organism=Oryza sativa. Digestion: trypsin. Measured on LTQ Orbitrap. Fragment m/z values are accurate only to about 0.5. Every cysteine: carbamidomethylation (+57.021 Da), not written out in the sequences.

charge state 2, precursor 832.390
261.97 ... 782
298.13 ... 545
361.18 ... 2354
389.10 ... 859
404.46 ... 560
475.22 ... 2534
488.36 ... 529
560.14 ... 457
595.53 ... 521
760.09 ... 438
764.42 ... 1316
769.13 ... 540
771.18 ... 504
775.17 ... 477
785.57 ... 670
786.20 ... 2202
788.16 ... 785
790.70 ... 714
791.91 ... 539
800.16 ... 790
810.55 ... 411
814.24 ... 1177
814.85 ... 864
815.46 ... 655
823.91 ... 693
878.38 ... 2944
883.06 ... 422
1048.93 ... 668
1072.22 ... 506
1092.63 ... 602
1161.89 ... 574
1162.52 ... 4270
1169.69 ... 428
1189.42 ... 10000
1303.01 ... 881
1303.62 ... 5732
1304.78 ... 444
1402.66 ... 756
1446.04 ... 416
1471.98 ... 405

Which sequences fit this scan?
M[+15.9949]NVNPDVNFEELAR 0.99

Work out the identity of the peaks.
{"y4": 488.36, "y6": 764.42, "y7": 878.38, "y9": 1092.63, "y10": 1189.42, "y10(2+)": 595.53, "y11": 1303.62, "y12": 1402.66, "b2": 261.97, "b3": 361.18, "b4": 475.22, "b7": 786.20, "y11+i": 1304.78}

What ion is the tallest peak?
Assignment for m/z 1189.42: y10, i.e. the last 10 residues (PDVNFEELAR), charge 1+.

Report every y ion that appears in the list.
y4, y6, y7, y9, y10, y11 and y12.

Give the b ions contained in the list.
b2, b3, b4 and b7.